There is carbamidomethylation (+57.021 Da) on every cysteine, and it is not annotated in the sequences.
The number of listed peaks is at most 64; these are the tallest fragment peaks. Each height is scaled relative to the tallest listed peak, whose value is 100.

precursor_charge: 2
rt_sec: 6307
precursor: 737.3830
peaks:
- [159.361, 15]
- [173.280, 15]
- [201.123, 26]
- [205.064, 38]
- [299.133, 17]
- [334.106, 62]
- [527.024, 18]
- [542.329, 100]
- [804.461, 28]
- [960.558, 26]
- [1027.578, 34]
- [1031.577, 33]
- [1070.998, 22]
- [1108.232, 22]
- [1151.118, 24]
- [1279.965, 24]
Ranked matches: {"M[Oxidation]GEIGSEIVPLNAK": "high"}
PTMs: oxidation on M1 | Chemical formula: C63H108N16O22S | Calculated monoisotopic mass: 1472.7545 Da | Bonds covered: 4 of 13 | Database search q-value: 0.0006 | From protein: Methylthioribose-1-phosphate isomerase (mtnA, O67879) | Species: Aquifex aeolicus | Observed mass: 1472.751 Da
Ion assignments:
  201.123 y2-17
  205.064 b2
  334.106 b3
  542.329 y5
  1027.578 y10

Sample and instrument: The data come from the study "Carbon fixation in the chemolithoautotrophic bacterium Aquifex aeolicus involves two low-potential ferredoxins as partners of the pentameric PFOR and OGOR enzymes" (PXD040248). Source species: Aquifex aeolicus. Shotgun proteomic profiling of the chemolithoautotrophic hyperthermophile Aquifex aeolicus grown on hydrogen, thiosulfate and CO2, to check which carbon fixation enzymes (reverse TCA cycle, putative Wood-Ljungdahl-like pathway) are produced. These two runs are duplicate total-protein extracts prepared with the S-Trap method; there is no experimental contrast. Peptides were generated by digestion with trypsin. Peptides were fragmented with HCD and the spectra were recorded on Q Exactive.